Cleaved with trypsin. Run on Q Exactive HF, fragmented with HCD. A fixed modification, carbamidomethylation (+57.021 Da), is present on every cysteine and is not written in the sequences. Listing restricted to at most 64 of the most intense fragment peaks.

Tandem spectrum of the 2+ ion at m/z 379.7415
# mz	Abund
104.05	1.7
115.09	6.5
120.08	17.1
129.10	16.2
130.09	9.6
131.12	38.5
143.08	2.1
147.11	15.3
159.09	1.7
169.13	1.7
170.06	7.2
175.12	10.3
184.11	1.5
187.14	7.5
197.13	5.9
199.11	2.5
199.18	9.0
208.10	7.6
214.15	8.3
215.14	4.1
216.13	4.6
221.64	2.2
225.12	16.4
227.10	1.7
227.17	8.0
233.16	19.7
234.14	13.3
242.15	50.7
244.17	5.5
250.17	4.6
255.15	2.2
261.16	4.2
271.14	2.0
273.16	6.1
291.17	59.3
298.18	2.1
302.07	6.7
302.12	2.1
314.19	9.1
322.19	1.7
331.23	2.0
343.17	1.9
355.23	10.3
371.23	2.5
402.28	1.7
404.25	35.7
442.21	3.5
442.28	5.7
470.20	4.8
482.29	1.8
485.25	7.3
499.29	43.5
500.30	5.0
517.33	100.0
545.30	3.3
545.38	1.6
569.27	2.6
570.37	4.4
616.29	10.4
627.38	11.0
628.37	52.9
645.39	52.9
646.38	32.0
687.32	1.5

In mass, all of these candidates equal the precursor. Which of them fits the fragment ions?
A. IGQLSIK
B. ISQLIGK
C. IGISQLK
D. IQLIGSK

D, which is IQLIGSK.

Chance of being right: 0.99
Peak annotations: 517.33 y5, 291.17 y3, 628.37 y6-NH3, 645.39 y6, 242.15 b2, 404.25 y4, 225.12 b2-NH3, 129.10 y1-H2O, 147.11 y1, 234.14 y2, 627.38 y6-H2O, 355.23 b3, 130.09 y1-NH3, 314.19 y6-H2O++, 199.18 internal LI-CO, 214.15 a2, 227.17 internal LI, 273.16 y3-H2O, 500.30 y5-NH3, 216.13 y2-H2O, 371.23 prec-NH3++